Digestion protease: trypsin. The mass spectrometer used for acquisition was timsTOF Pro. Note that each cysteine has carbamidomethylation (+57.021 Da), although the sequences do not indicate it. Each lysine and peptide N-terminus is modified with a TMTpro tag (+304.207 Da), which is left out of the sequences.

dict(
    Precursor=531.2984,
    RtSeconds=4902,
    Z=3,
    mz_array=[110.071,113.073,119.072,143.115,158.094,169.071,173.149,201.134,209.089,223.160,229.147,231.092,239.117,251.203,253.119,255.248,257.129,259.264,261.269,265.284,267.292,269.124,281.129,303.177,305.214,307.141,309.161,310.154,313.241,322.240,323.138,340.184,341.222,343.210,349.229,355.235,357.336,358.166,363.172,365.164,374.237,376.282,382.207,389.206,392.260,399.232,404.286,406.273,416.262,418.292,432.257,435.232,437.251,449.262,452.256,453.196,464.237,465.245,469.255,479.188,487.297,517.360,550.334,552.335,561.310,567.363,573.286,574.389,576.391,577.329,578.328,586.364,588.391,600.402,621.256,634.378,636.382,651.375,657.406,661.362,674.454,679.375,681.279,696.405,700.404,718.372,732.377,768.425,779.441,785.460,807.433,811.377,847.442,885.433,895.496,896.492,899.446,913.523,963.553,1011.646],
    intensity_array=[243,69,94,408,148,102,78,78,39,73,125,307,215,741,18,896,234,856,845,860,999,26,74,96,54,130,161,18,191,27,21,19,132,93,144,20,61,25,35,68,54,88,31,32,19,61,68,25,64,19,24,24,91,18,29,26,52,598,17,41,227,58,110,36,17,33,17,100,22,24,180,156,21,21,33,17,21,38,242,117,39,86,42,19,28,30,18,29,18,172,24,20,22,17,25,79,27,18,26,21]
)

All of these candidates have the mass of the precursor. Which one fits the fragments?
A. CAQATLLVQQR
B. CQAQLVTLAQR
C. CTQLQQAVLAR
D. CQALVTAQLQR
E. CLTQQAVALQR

Candidate E.

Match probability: 0.99
Assigned peaks:
y1-NH3	158.09
y2	303.18
intact tag	305.21
int. AVAL	355.24
y3-NH3	399.23
y3	416.26
a1	437.25
b1	465.25
y4	487.30
a2	550.33
b2	578.33
y5	586.36
a3	651.38
y6	657.41
b3-H2O	661.36
b3	679.38
a4	779.44
y7	785.46
b4	807.43
y8-NH3	896.49
y8	913.52